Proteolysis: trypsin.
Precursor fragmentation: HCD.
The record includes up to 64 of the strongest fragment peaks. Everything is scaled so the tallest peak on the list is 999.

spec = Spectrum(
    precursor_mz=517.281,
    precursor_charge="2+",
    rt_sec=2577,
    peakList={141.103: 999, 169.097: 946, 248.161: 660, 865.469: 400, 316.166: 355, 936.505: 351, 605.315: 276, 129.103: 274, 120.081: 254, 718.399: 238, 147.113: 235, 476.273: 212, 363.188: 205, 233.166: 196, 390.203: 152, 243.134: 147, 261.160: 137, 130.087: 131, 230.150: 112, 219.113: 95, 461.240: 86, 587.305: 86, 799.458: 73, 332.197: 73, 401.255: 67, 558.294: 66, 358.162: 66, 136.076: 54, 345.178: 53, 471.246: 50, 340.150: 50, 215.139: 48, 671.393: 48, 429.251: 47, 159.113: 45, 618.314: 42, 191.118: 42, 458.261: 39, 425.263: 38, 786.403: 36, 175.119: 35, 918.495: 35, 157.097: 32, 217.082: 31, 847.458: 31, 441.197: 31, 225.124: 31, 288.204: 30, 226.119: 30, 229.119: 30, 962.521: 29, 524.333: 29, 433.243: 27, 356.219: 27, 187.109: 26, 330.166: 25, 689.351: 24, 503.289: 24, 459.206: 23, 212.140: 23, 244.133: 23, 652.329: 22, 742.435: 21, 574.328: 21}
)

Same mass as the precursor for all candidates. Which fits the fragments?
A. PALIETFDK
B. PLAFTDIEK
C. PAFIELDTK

Best fit: C
Looking at matched b and y ions, we get 5 for A, 4 for B and 14 for C.

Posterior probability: 0.99
Ion assignments: 141.103: a2; 169.097: b2; 248.161: y2; 865.469: y7; 316.166: b3; 936.505: y8; 605.315: y5; 129.103: y1-H2O; 120.081: immonium F; 718.399: y6; 147.113: y1; 476.273: y4; 363.188: y3; 233.166: internal FI-CO; 390.203: internal FIE; 243.134: internal IE; 261.160: internal FI; 130.087: y1-NH3; 230.150: y2-H2O; 219.113: internal AF; 461.240: internal AFIE; 587.305: y5-H2O; 332.197: internal AFI; 401.255: a4; 558.294: b5; 358.162: internal ELD; 345.178: y3-H2O; 471.246: internal IELD; 340.150: internal ELD-H2O; 215.139: internal IE-CO; 429.251: b4; 191.118: internal AF-CO; 458.261: y4-H2O; 786.403: b7; 918.495: y8-H2O; 217.082: internal DT; 847.458: y7-H2O; 225.124: internal IE-H2O; 229.119: internal LD; 433.243: y7²⁺; 356.219: internal IEL; 330.166: internal LDT; 503.289: internal FIEL; 459.206: internal ELDT